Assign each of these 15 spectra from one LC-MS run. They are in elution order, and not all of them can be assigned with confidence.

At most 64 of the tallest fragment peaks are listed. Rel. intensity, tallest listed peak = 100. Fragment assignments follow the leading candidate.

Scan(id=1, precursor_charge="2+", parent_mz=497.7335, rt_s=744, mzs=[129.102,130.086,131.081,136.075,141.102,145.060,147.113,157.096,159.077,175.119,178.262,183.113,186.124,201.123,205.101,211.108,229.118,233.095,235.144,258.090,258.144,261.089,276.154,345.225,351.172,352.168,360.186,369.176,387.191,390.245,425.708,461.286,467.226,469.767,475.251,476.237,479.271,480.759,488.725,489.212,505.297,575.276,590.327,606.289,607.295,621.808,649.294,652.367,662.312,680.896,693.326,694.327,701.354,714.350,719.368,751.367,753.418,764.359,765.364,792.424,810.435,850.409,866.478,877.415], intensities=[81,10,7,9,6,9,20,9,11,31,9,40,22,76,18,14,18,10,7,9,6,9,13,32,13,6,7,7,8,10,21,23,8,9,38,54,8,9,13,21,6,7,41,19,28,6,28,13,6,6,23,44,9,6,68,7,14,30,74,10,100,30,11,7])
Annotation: 145.060: b_1, 175.119: y_1, 258.090: b_2-18, 360.186: y_6^2+, 390.245: y_3, 425.708: y_7^2+, 461.286: y_4, 488.725: prec-18^2+, 590.327: y_5, 701.354: y_6-18, 719.368: y_6, 850.409: y_7
Match: [Carbamyl]-TMEEASKR
Posterior probability: 90%

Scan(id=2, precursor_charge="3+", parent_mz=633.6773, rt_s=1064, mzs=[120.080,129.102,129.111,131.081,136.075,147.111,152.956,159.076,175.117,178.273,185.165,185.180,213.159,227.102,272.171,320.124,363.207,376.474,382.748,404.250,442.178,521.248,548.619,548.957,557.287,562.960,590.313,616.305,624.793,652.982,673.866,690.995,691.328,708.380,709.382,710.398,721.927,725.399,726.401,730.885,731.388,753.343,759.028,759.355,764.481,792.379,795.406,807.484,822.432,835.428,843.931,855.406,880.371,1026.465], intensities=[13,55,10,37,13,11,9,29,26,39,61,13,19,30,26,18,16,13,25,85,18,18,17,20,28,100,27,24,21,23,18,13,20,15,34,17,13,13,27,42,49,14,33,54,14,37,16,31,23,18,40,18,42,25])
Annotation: 175.117: y_1, 185.165: a_2, 213.159: b_2, 404.250: y_6^2+, 562.960: y_15^3+, 673.866: y_12^2+, 730.885: y_13^2+, 731.388: y_13^2+ isotope, 795.406: y_14^2+, 807.484: y_6, 835.428: y_15-17^2+, 843.931: y_15^2+
Match: VIPENGPAAQDPHK[Carbamyl]VKR
Posterior probability: 20%
Not ruled out: VIPENGPAAQDPHKVK[Carbamyl]R (prob. 20%)
Too few site-determining ions to place the modification firmly.

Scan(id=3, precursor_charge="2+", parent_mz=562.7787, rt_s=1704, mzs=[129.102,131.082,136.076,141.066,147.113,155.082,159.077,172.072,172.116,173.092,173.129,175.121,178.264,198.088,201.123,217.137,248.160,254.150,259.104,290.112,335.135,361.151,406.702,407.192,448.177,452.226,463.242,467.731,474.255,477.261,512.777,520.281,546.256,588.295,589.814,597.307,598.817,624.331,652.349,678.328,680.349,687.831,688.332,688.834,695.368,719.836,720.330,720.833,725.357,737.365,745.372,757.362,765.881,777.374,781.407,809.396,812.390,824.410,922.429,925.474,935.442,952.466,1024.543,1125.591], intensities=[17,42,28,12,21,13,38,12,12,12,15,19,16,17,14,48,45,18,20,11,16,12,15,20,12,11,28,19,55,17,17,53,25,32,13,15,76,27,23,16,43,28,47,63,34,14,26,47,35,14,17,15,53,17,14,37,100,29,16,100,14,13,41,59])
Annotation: 155.082: b_2-18, 173.092: b_2, 175.121: y_1, 467.731: y_7-18^2+, 477.261: y_3, 624.331: y_4, 695.368: y_5, 824.410: y_6, 935.442: y_7-17, 952.466: y_7
Match: ATQEAFMK[Carbamyl]R
Posterior probability: 40%

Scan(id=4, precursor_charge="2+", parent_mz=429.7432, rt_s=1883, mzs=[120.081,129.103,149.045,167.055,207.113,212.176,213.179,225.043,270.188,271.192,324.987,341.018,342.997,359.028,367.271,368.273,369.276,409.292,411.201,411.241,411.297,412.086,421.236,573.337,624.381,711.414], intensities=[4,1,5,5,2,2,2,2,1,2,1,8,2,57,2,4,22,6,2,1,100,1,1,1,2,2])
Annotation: 120.081: imm. F, 129.103: y_1-18, 207.113: a_2, 421.236: prec-17^2+, 624.381: y_6, 711.414: y_7
Match: FSGLAHVK
Posterior probability: 65%

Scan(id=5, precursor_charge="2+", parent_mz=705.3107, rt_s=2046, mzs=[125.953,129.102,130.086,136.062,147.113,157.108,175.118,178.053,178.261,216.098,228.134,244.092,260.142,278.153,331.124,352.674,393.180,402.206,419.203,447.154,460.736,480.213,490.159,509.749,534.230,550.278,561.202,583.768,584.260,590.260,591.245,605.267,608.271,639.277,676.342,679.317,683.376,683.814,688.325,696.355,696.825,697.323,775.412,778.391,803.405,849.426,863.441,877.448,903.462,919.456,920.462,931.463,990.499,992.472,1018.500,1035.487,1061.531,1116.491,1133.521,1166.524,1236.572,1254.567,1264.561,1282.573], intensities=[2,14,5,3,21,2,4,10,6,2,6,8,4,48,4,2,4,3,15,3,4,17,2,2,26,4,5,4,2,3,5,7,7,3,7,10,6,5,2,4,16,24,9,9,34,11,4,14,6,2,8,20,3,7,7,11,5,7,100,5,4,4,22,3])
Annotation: 157.108: y_1-18, 175.118: y_1, 216.098: a_2, 244.092: b_2, 460.736: y_8^2+, 490.159: b_4, 550.278: y_4, 561.202: b_5, 583.768: y_10^2+, 639.277: y_11-18^2+, 679.317: y_5, 778.391: y_6, 849.426: y_7, 920.462: y_8, 1035.487: y_9, 1166.524: y_10
Match: [Carbamyl]-AEMDAAVESC[Carbamidomethyl]KR
Posterior probability: 35%

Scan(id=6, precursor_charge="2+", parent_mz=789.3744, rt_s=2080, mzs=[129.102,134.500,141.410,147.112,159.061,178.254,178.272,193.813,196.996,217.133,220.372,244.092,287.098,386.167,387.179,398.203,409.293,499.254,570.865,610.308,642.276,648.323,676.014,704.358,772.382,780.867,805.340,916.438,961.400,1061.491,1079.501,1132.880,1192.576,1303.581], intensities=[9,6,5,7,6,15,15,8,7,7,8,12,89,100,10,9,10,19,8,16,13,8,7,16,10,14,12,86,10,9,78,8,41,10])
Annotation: 129.102: y_1-18, 147.112: y_1, 244.092: int. DQ, 287.098: b_2, 386.167: b_3, 398.203: int. PDGK, 499.254: b_4, 642.276: int. PDGKED, 704.358: y_6, 780.867: prec-17^2+, 916.438: y_8, 1061.491: y_9-18, 1079.501: y_9, 1192.576: y_10, 1303.581: b_11
Match: [Carbamyl]-DQVIYPDGKEDQK
Posterior probability: 80%

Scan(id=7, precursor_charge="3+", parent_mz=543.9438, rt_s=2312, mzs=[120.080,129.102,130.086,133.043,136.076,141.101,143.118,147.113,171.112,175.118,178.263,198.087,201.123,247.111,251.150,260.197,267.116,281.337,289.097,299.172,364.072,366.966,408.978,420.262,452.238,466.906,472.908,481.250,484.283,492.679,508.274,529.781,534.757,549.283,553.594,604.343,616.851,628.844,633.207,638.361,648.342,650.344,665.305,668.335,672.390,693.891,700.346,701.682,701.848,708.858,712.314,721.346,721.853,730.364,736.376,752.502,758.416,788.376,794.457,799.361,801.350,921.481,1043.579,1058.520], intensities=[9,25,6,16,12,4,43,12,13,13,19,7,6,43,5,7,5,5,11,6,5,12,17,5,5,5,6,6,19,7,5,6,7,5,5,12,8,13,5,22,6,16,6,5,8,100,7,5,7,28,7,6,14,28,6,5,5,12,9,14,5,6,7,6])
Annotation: 129.102: y_1-18, 130.086: y_1-17, 133.043: imm. C(cam), 143.118: a_2, 147.113: y_1, 171.112: b_2, 289.097: int. C[Carbamidomethyl]GA, 452.238: y_8-18^2+, 529.781: y_9^2+, 648.342: y_5, 650.344: y_12^2+, 668.335: b_13-17^2+, 721.346: y_13-18^2+, 721.853: y_13-17^2+, 730.364: y_13^2+, 921.481: y_8, 1058.520: y_9
Match: GLC[Carbamidomethyl]GAIHSSVAK[Carbamyl]QMK
Posterior probability: 35%

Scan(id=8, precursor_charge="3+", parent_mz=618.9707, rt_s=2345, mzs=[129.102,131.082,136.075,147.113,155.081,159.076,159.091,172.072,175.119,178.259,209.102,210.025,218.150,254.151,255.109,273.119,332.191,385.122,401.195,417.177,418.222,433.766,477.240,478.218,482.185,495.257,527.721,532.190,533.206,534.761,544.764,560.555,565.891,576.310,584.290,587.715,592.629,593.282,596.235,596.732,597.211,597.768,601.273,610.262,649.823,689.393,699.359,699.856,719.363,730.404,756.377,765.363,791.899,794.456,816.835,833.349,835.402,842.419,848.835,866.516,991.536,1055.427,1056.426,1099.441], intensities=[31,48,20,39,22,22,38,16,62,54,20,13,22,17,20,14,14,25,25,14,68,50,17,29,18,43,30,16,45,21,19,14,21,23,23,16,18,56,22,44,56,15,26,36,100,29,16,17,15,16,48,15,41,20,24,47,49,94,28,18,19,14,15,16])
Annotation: 172.072: b_1, 175.119: y_1, 255.109: b_2-18, 273.119: b_2, 593.282: y_11^2+, 649.823: y_12^2+, 699.359: y_13^2+, 699.856: y_13^2+ isotope, 756.377: y_14^2+, 791.899: y_15^2+, 842.419: y_16^2+
Match: [Carbamyl]-QTANVLSGAC[Carbamidomethyl]GLHRGDR
Posterior probability: 40%

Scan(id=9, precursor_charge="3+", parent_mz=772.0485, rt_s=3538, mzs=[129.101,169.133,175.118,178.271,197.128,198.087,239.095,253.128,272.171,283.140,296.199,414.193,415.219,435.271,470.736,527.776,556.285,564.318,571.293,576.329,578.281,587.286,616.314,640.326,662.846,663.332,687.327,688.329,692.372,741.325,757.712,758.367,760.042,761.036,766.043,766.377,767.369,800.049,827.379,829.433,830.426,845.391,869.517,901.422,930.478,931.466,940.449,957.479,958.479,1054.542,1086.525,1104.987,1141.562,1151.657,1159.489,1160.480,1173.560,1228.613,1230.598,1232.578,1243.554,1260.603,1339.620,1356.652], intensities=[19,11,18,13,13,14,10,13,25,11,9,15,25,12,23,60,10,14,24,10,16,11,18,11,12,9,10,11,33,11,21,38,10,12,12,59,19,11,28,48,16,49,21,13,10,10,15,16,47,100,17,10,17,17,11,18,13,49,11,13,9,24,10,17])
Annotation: 129.101: a_1, 175.118: y_1, 414.193: b_7-18^2+, 415.219: y_6^2+, 435.271: y_3, 470.736: b_8-18^2+, 527.776: y_8^2+, 556.285: b_4, 564.318: y_4, 571.293: y_9^2+, 578.281: b_10-18^2+, 587.286: b_10^2+, 687.327: b_5, 692.372: y_5, 741.325: b_6-17, 758.367: b_6, 766.043: prec-18^3+, 766.377: prec-17^3+, 827.379: b_7-18, 829.433: y_6, 845.391: b_7, 930.478: a_8, 940.449: b_16^2+, 957.479: y_7, 958.479: b_8, 1054.542: y_8, 1086.525: b_9, 1141.562: y_9, 1173.560: b_10, 1228.613: y_10, 1243.554: b_11-17, 1260.603: b_11, 1339.620: b_12-18, 1356.652: y_11
Match: [Carbamyl]-IRENMASLQSSPQHQELFR
Posterior probability: 80%

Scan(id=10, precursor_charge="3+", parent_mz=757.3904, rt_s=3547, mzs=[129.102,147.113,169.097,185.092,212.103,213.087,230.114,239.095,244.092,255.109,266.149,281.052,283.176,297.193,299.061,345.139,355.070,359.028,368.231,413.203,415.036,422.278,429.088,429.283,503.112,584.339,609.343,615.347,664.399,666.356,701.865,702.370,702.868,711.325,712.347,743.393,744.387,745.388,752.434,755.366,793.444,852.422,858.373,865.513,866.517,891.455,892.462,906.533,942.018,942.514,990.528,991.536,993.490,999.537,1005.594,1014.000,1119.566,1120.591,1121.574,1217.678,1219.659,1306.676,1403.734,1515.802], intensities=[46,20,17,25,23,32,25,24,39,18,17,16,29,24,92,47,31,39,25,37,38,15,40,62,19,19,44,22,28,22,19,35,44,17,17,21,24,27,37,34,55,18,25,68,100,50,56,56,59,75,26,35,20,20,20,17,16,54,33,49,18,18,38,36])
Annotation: 129.102: y_1-18, 147.113: y_1, 212.103: b_2-18, 213.087: b_2-17, 230.114: b_2, 345.139: b_3, 422.278: y_3, 609.343: y_10^2+, 664.399: y_5, 755.366: b_7, 793.444: y_6, 852.422: b_8, 906.533: y_7, 1005.594: y_8, 1217.678: y_10, 1515.802: y_13
Match: TQDPAK[Carbamyl]APNSPDVLEIEFKK
Posterior probability: 25%
Not ruled out: [Carbamyl]-TQDPAKAPNSPDVLEIEFKK (prob. 15%)
Too few site-determining ions to place the modification firmly.

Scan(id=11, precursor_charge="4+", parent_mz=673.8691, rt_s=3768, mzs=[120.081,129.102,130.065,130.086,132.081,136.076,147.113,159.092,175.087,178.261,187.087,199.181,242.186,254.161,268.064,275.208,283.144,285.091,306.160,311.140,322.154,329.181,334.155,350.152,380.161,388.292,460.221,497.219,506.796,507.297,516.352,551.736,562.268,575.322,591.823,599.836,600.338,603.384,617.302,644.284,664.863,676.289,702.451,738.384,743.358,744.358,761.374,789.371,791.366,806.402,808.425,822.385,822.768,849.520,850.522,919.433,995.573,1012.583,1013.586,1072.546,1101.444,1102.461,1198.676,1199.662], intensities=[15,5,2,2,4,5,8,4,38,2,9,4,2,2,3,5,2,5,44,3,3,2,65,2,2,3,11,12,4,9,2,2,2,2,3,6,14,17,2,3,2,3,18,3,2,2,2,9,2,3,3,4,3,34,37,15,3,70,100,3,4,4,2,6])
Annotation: nothing assigned
Match: no peptide assigned

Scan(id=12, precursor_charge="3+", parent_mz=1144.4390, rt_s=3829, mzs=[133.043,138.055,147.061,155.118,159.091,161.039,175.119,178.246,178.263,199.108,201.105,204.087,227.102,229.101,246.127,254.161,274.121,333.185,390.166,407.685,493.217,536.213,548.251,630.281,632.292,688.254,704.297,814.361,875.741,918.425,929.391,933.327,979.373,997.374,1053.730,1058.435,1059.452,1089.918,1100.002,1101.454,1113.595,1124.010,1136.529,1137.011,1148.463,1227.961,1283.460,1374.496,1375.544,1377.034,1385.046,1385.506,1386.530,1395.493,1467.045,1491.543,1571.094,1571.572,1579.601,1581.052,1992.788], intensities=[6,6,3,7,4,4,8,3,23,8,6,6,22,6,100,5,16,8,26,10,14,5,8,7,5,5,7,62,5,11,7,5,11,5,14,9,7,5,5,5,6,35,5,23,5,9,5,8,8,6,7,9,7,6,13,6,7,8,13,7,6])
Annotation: 133.043: a_1, 159.091: imm. W, 175.119: y_1, 246.127: a_2, 274.121: b_2, 333.185: y_3, 390.166: int. PEY, 407.685: y_7^2+, 493.217: y_4, 630.281: y_5, 814.361: y_7, 929.391: y_8, 1058.435: y_9, 1089.918: y_19^2+
Match: C[Carbamidomethyl]IPEYWQC[Carbamidomethyl]DSVDDC[Carbamidomethyl]LDNSDEDPSHC[Carbamidomethyl]ASR at M+1
Posterior probability: 80%
Not ruled out: C[Carbamidomethyl]IPEYWQC[Carbamidomethyl]DSVDDC[Carbamidomethyl]LDN[Deamidated]SDEDPSHC[Carbamidomethyl]ASR (prob. 5%)
Deamidation and a 13C precursor both add about 1 Da.

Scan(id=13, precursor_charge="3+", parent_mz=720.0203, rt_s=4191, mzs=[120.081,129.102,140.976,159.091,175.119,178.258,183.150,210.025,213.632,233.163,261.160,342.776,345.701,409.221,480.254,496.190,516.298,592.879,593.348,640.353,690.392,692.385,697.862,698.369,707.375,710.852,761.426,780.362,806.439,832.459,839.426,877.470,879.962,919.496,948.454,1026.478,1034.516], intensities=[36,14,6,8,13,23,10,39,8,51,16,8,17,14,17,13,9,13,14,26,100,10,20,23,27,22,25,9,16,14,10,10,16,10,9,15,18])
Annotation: 120.081: imm. F, 159.091: imm. W, 175.119: y_1, 233.163: a_2, 261.160: b_2, 345.701: y_6^2+, 409.221: y_3, 480.254: y_4, 593.348: y_5, 690.392: y_6, 761.426: y_7, 832.459: y_8, 919.496: y_9, 1034.516: y_10
Match: FLGSSKADWMDSAAPLAAYR at M+1
Posterior probability: 99%

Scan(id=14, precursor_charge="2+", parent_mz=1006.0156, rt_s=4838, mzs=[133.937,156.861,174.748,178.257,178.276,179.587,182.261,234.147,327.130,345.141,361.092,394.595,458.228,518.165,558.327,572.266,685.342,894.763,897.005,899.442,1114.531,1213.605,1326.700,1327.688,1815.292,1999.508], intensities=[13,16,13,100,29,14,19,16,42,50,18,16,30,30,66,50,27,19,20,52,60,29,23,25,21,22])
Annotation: 234.147: y_2, 327.130: b_3-18, 345.141: b_3, 458.228: b_4, 558.327: y_5, 572.266: b_6, 685.342: b_7, 899.442: y_8, 1114.531: y_10, 1213.605: y_11, 1326.700: y_12
Match: [Carbamyl]-ATEIGGILVNTPEDPNLSK
Posterior probability: 90%

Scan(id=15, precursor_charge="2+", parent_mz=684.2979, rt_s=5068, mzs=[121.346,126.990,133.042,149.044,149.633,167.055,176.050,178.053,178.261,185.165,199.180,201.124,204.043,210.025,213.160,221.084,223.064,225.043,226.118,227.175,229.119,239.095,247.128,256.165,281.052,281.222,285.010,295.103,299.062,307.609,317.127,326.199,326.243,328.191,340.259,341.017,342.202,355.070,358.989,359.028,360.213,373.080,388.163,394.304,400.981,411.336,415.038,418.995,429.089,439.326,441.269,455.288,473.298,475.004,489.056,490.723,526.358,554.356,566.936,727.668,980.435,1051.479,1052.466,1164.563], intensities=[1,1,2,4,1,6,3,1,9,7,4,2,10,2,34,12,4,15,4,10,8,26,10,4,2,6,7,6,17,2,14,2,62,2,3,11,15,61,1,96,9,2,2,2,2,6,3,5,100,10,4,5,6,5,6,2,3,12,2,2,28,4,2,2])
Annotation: nothing assigned
Match: no reliable match

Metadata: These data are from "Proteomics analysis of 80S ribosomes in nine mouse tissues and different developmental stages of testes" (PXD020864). Sample origin: Mus musculus. Conditions of this sample: material: kidney; time: adult; extract: 80S ribosome (monosome) proteins. Enzymatic digestion was performed using trypsin. Instrument: Orbitrap Fusion Lumos; fragmentation: HCD.